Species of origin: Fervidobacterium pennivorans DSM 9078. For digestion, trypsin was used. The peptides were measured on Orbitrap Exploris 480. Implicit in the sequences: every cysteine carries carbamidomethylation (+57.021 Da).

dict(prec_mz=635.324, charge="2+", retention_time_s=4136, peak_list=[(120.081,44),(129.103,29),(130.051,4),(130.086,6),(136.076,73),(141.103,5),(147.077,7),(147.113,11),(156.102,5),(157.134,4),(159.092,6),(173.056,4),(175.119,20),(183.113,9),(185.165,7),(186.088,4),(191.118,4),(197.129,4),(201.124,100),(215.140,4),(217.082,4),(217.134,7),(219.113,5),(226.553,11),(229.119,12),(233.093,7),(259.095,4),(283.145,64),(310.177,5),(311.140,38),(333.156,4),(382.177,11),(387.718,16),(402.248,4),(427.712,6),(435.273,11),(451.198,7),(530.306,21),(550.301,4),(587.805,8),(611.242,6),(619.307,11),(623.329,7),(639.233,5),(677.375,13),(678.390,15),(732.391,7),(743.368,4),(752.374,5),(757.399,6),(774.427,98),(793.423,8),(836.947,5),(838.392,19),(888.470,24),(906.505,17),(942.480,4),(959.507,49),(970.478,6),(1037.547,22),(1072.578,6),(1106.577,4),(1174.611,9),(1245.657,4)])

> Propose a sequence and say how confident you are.
YFANPFGAVQR (99%)

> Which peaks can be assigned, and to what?
y_1: 175.12
y_3: 402.25
y_5: 530.31
y_6: 677.38
y_7: 774.43
y_7^2+: 387.72
y_8: 888.47
y_9: 959.51
y_10: 1106.58
b_2: 311.14
b_3: 382.18
y_7-NH3: 757.40
y_9-NH3: 942.48
a_2: 283.15
int AN: 186.09
int FA-CO: 191.12
int FA: 219.11
int FAN: 333.16
imm F: 120.08
imm Y: 136.08

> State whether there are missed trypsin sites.
It has none.

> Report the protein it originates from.
Phosphoenolpyruvate carboxykinase (Ferpe_0968, H9UC35), residues 510 to 520.

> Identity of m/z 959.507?
At m/z 959.507: y_9, corresponding to the last 9 residues (ANPFGAVQR), charge 1+.